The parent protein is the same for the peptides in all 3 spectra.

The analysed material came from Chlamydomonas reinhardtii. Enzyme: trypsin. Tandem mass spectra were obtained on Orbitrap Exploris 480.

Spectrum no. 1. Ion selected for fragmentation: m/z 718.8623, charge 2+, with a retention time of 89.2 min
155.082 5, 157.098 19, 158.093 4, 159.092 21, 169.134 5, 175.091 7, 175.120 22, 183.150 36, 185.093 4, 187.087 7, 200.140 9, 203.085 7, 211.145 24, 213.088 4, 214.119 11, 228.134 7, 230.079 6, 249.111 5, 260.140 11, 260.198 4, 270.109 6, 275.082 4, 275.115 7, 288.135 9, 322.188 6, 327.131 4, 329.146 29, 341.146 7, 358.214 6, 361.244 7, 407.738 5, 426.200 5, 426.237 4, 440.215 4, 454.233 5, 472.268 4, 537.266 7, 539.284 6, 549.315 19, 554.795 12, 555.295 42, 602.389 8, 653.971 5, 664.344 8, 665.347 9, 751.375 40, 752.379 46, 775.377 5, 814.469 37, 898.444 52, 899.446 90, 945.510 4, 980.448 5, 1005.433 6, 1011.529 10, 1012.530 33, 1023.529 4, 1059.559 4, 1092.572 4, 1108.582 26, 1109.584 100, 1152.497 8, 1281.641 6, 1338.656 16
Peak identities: 157.098 [b2+]; 158.093 [y1-NH3+]; 175.120 [y1+]; 214.119 [b3+]; 230.079 [int. GGD]; 270.109 [int. GDP]; 322.188 [y2+]; 327.131 [int. GGDP]; 329.146 [b4+]; 358.214 [int. PLF]; 426.200 [b5+]; 539.284 [b6+]; 549.315 [y4+]; 554.795 [y9++]; 664.344 [y5+]; 751.375 [y6+]; 898.444 [y7+]; 1011.529 [y8+]; 1108.582 [y9+]
First choice: VGGDPLFSDNLFR, high

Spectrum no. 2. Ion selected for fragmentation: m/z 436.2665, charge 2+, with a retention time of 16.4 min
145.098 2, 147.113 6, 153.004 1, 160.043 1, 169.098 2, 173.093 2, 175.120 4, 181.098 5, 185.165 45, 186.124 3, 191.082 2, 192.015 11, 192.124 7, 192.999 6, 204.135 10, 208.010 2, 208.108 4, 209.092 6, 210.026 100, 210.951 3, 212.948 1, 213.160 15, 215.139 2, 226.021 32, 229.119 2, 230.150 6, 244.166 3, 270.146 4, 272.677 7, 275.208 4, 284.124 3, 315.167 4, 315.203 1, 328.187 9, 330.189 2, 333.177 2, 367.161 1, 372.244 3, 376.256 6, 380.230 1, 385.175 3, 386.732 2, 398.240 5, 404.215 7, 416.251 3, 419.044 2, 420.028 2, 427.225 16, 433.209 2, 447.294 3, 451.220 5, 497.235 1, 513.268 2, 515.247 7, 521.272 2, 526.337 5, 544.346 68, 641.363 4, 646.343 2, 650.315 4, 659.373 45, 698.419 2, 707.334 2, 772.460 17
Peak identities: 145.098 [int. AT-CO]; 147.113 [y1+]; 169.098 [int. PA]; 173.093 [int. AT]; 185.165 [a2+]; 213.160 [b2+]; 229.119 [int. LD]; 230.150 [int. TK]; 270.146 [int. PAT]; 272.677 [y5++]; 275.208 [y2+]; 284.124 [int. DPA]; 328.187 [b3+]; 330.189 [y6++]; 376.256 [y3+]; 385.175 [int. DPAT]; 386.732 [y7++]; 398.240 [int. PATK]; 447.294 [y4+]; 526.337 [y5-H2O+]; 544.346 [y5+]; 641.363 [y6-H2O+]; 659.373 [y6+]; 772.460 [y7+]
First choice: VLDPATKK, high

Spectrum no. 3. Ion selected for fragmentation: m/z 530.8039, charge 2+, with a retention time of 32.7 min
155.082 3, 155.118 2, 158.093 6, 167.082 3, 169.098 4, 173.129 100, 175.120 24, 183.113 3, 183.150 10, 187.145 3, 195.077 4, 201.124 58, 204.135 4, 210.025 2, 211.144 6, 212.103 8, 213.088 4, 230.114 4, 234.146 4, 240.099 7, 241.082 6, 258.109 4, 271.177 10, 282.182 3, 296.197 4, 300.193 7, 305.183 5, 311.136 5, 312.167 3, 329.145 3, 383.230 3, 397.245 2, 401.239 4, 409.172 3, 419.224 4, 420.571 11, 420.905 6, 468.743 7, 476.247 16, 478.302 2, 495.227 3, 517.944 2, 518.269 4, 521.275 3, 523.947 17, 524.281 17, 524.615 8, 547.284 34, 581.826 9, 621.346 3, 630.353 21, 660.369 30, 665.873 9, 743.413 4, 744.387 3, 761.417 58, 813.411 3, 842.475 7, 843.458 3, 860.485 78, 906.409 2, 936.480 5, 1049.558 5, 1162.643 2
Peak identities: 173.129 [a2+]; 183.113 [b2-H2O+]; 201.124 [b2+]; 230.114 [y5-NH3++]; 282.182 [b3-H2O+]; 300.193 [b3+]; 305.183 [y3+]; 383.230 [b4-H2O+]; 401.239 [b4+]; 419.224 [y4+]; 476.247 [y5+]; 547.284 [y6+]; 660.369 [y7+]; 743.413 [y8-H2O+]; 744.387 [y8-NH3+]; 761.417 [y8+]; 842.475 [y9-H2O+]; 843.458 [y9-NH3+]; 860.485 [y9+]
First choice: TVVTLAGNGTK, high

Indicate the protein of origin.
Thioredoxin domain-containing protein (CHLRE_13g586050v5, A0A2K3D0R0).

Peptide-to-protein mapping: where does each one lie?
TVVTLAGNGTK (347-357), VGGDPLFSDNLFR (469-481), VLDPATKK (576-583).

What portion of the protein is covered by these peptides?
4% of the protein: 32 of 783 residues.